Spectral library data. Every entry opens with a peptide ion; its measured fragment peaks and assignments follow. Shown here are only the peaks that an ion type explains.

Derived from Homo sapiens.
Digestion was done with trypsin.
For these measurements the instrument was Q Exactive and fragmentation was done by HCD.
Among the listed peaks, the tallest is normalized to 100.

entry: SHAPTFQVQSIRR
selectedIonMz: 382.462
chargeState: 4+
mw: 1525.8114
peak_list:
  - mz: 157.109
    intensity: 6
    ann: "y1-18"
  - mz: 158.093
    intensity: 10
    ann: "y1-17"
  - mz: 175.119
    intensity: 93
    ann: "y1"
  - mz: 197.104
    intensity: 14
    ann: "a2"
  - mz: 200.140
    intensity: 12
    ann: "QV-28 internal"
  - mz: 209.104
    intensity: 7
    ann: "HA internal"
  - mz: 225.099
    intensity: 76
    ann: "b2"
  - mz: 228.136
    intensity: 8
    ann: "QV internal"
  - mz: 266.172
    intensity: 7
    ann: "y4^2"
  - mz: 278.126
    intensity: 9
    ann: "b3-18"
  - mz: 296.135
    intensity: 100
    ann: "b3"
  - mz: 314.194
    intensity: 12
    ann: "y2-17"
  - mz: 321.690
    intensity: 11
    ann: "y5-17^2"
  - mz: 330.202
    intensity: 31
    ann: "y5^2"
  - mz: 379.736
    intensity: 83
    ann: "y6^2"
  - mz: 411.239
    intensity: 22
    ann: "y10^3"
  - mz: 411.569
    intensity: 24
    ann: "y10^3 isotope"
  - mz: 434.758
    intensity: 17
    ann: "y7-18^2"
  - mz: 435.252
    intensity: 91
    ann: "y7-17^2"
  - mz: 443.765
    intensity: 99
    ann: "y7^2"
  - mz: 476.224
    intensity: 30
    ann: "b5-18"
  - mz: 494.235
    intensity: 29
    ann: "b5"
  - mz: 514.310
    intensity: 22
    ann: "y4-17"
  - mz: 517.301
    intensity: 24
    ann: "y8^2"
  - mz: 642.371
    intensity: 14
    ann: "y5-17"
  - mz: 659.396
    intensity: 7
    ann: "y5"
Chance of being right: 99%

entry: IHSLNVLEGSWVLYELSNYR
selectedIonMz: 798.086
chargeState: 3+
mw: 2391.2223
peak_list:
  - mz: 136.076
    intensity: 25
    ann: "immonium Y"
  - mz: 159.092
    intensity: 100
    ann: "immonium W"
  - mz: 175.119
    intensity: 23
    ann: "y1"
  - mz: 213.161
    intensity: 6
    ann: "VL internal"
  - mz: 251.151
    intensity: 8
    ann: "b2"
  - mz: 293.112
    intensity: 8
    ann: "YE internal"
  - mz: 338.181
    intensity: 11
    ann: "b3"
  - mz: 452.225
    intensity: 19
    ann: "y3"
  - mz: 539.255
    intensity: 50
    ann: "y4"
  - mz: 652.336
    intensity: 44
    ann: "y5"
  - mz: 664.377
    intensity: 21
    ann: "b6"
  - mz: 777.469
    intensity: 9
    ann: "b7"
  - mz: 781.382
    intensity: 45
    ann: "y6"
  - mz: 926.435
    intensity: 6
    ann: "y7-18"
  - mz: 944.448
    intensity: 69
    ann: "y7"
  - mz: 1032.546
    intensity: 25
    ann: "b10-18"
  - mz: 1050.555
    intensity: 24
    ann: "b10"
  - mz: 1057.529
    intensity: 73
    ann: "y8"
  - mz: 1139.569
    intensity: 7
    ann: "y9-17"
  - mz: 1156.600
    intensity: 21
    ann: "y9"
  - mz: 1218.627
    intensity: 8
    ann: "b11-18"
  - mz: 1236.623
    intensity: 8
    ann: "b11"
  - mz: 1335.719
    intensity: 8
    ann: "b12"
Chance of being right: 99%

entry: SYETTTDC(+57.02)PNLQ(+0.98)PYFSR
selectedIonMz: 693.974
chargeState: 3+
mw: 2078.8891
peak_list:
  - mz: 133.043
    intensity: 9
    ann: "immonium C(cam)"
  - mz: 136.076
    intensity: 34
    ann: "immonium Y"
  - mz: 175.119
    intensity: 15
    ann: "y1"
  - mz: 184.108
    intensity: 5
    ann: "PN-28 internal"
  - mz: 185.093
    intensity: 7
    ann: "TT-18 internal"
  - mz: 203.103
    intensity: 5
    ann: "TT internal"
  - mz: 212.103
    intensity: 19
    ann: "PN internal"
  - mz: 223.108
    intensity: 75
    ann: "a2"
  - mz: 233.128
    intensity: 7
    ann: "PY-28 internal"
  - mz: 245.126
    intensity: 3
    ann: "y2-17"
  - mz: 251.103
    intensity: 25
    ann: "b2"
  - mz: 261.124
    intensity: 4
    ann: "PY internal"
  - mz: 262.151
    intensity: 6
    ann: "y2"
  - mz: 276.066
    intensity: 4
    ann: "DC(+57.02) internal"
  - mz: 325.188
    intensity: 6
    ann: "PNL internal"
  - mz: 335.172
    intensity: 10
    ann: "y5^2"
  - mz: 372.134
    intensity: 3
    ann: "C(+57.02)PN internal"
  - mz: 377.112
    intensity: 3
    ann: "TDC(+57.02) internal"
  - mz: 380.147
    intensity: 7
    ann: "b3"
  - mz: 409.218
    intensity: 11
    ann: "y3"
  - mz: 454.230
    intensity: 5
    ann: "PNLQ(+0.98) internal"
  - mz: 481.195
    intensity: 4
    ann: "b4"
  - mz: 561.783
    intensity: 4
    ann: "y9^2"
  - mz: 564.228
    intensity: 4
    ann: "b5-18"
  - mz: 572.284
    intensity: 11
    ann: "y4"
  - mz: 651.329
    intensity: 4
    ann: "y5-18"
  - mz: 652.313
    intensity: 5
    ann: "y5-17"
  - mz: 669.336
    intensity: 100
    ann: "y5"
  - mz: 780.375
    intensity: 6
    ann: "y6-18"
  - mz: 798.381
    intensity: 23
    ann: "y6"
  - mz: 911.463
    intensity: 12
    ann: "y7"
  - mz: 940.342
    intensity: 3
    ann: "b8-18"
  - mz: 1025.509
    intensity: 7
    ann: "y8"
  - mz: 1105.536
    intensity: 4
    ann: "y9-17"
  - mz: 1122.559
    intensity: 18
    ann: "y9"
Chance of being right: 99%

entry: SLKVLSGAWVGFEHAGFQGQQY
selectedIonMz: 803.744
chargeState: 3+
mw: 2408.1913
peak_list:
  - mz: 129.066
    intensity: 9
    ann: "GA internal"
  - mz: 136.076
    intensity: 75
    ann: "immonium Y"
  - mz: 159.092
    intensity: 100
    ann: "immonium W"
  - mz: 173.129
    intensity: 41
    ann: "a2"
  - mz: 182.081
    intensity: 28
    ann: "y1"
  - mz: 186.087
    intensity: 23
    ann: "QG internal"
  - mz: 201.124
    intensity: 23
    ann: "b2"
  - mz: 205.097
    intensity: 11
    ann: "GF internal"
  - mz: 292.130
    intensity: 61
    ann: "y2-18"
  - mz: 293.112
    intensity: 48
    ann: "y2-17"
  - mz: 310.140
    intensity: 26
    ann: "y2"
  - mz: 314.147
    intensity: 12
    ann: "QGQ internal"
  - mz: 329.219
    intensity: 9
    ann: "b3"
  - mz: 410.276
    intensity: 9
    ann: "b4-18"
  - mz: 428.289
    intensity: 44
    ann: "b4"
  - mz: 541.370
    intensity: 19
    ann: "b5"
  - mz: 628.401
    intensity: 9
    ann: "b6"
  - mz: 756.468
    intensity: 28
    ann: "b8"
  - mz: 893.968
    intensity: 7
    ann: "b17^2"
  - mz: 942.546
    intensity: 29
    ann: "b9"
  - mz: 957.993
    intensity: 8
    ann: "b18^2"
  - mz: 1368.601
    intensity: 9
    ann: "y12"
Chance of being right: 99%

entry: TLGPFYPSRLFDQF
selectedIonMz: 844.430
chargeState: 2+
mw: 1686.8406
peak_list:
  - mz: 127.087
    intensity: 9
    ann: "GP-28 internal"
  - mz: 136.076
    intensity: 5
    ann: "immonium Y"
  - mz: 155.082
    intensity: 22
    ann: "GP internal"
  - mz: 166.086
    intensity: 4
    ann: "y1"
  - mz: 187.144
    intensity: 40
    ann: "a2"
  - mz: 215.139
    intensity: 10
    ann: "b2"
  - mz: 217.134
    intensity: 17
    ann: "PF-28 internal"
  - mz: 244.093
    intensity: 6
    ann: "DQ internal"
  - mz: 245.129
    intensity: 21
    ann: "PF internal"
  - mz: 254.150
    intensity: 2
    ann: "b3-18"
  - mz: 272.160
    intensity: 4
    ann: "b3"
  - mz: 276.134
    intensity: 6
    ann: "y2-18"
  - mz: 277.118
    intensity: 5
    ann: "y2-17"
  - mz: 294.145
    intensity: 2
    ann: "y2"
  - mz: 302.150
    intensity: 27
    ann: "GPF internal"
  - mz: 341.192
    intensity: 2
    ann: "PSR internal"
  - mz: 408.190
    intensity: 4
    ann: "PFY internal"
  - mz: 465.214
    intensity: 5
    ann: "GPFY internal"
  - mz: 488.286
    intensity: 2
    ann: "a5"
  - mz: 498.273
    intensity: 4
    ann: "b5-18"
  - mz: 505.263
    intensity: 4
    ann: "y8^2"
  - mz: 516.281
    intensity: 2
    ann: "b5"
  - mz: 586.789
    intensity: 2
    ann: "y9^2"
  - mz: 651.353
    intensity: 3
    ann: "a6"
  - mz: 661.334
    intensity: 5
    ann: "b6-18"
  - mz: 679.343
    intensity: 2
    ann: "b6"
  - mz: 708.850
    intensity: 2
    ann: "y11^2"
  - mz: 709.351
    intensity: 2
    ann: "y11^2 isotope"
  - mz: 716.372
    intensity: 23
    ann: "PSRLFD internal"
  - mz: 825.424
    intensity: 2
    ann: "y6"
  - mz: 912.458
    intensity: 5
    ann: "y7"
  - mz: 991.500
    intensity: 4
    ann: "y8-18"
  - mz: 992.486
    intensity: 7
    ann: "y8-17"
  - mz: 1009.510
    intensity: 100
    ann: "y8"
  - mz: 1019.527
    intensity: 2
    ann: "b9"
  - mz: 1154.568
    intensity: 2
    ann: "y9-18"
  - mz: 1155.552
    intensity: 2
    ann: "y9-17"
  - mz: 1172.573
    intensity: 27
    ann: "y9"
  - mz: 1279.682
    intensity: 2
    ann: "b11"
  - mz: 1319.646
    intensity: 10
    ann: "y10"
  - mz: 1394.712
    intensity: 5
    ann: "b12"
  - mz: 1416.698
    intensity: 8
    ann: "y11"
  - mz: 1473.718
    intensity: 21
    ann: "y12"
Chance of being right: 99%